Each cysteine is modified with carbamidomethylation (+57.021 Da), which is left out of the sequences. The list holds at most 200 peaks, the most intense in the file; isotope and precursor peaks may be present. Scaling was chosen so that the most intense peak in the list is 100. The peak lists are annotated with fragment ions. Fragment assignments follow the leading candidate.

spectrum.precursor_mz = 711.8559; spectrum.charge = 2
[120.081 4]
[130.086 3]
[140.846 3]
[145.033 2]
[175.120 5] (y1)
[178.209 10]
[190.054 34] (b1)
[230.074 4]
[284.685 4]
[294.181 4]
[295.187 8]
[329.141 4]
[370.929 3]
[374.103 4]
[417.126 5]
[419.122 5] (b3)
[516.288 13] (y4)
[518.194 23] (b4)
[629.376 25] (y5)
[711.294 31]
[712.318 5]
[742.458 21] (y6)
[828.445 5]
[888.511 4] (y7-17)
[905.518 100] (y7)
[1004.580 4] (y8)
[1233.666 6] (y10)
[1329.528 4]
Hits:
1. [Acetyl]-M[Oxidation]DNVYILNNLR | near certain
Mods: acetylation on the N-terminus and oxidation on M1
Molecular formula: C61H99N17O20S
Precursor error: -0.0 ppm
Observed mass: 1421.697 Da

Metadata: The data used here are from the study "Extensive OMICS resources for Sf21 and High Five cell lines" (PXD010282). The study covers Spodoptera frugiperda and Trichoplusia ni. Sample conditions: strain: High Five; material: cells; extract: tryptic peptides, high pH reversed-phase prefractionated; method: MaxQuant Andromeda peak list, HCD FTMS. Cleaved with trypsin. Where isotope peaks gave a fragment's charge, it was converted to its singly charged m/z.